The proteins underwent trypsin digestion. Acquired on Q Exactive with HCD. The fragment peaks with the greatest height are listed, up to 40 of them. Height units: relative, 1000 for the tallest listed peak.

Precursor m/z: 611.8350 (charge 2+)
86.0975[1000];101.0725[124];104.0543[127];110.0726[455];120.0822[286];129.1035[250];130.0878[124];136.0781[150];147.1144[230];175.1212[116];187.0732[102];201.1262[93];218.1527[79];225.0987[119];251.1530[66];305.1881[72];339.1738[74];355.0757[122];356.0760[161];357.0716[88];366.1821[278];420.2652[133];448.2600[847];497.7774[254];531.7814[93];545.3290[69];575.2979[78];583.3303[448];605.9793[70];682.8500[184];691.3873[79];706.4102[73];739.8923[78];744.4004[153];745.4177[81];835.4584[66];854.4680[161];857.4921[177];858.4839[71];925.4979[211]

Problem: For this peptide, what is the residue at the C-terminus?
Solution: Lysine, symbol K.

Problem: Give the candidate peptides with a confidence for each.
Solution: DLHLYLYSAK 99%

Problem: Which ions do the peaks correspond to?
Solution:
| m/z | ion |
|---|---|
| 86.10 | L/I immonium |
| 110.07 | H immonium |
| 366.18 | b3 |
| 497.78 | y8^2 |
| 129.10 | y1-18 |
| 147.11 | y1 |
| 857.49 | y7 |
| 744.40 | y6 |
| 136.08 | Y immonium |
| 130.09 | y1-17 |
| 201.13 | a2 |
| 218.15 | y2 |
| 305.19 | y3 |
| 251.15 | int(LH) |

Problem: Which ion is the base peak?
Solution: At m/z 86.0975: L/I immonium, corresponding to the immonium ion of leucine or isoleucine.

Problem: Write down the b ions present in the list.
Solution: b3.

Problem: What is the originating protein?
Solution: Glycine--tRNA ligase (GARS1, P41250), residues 370 to 379.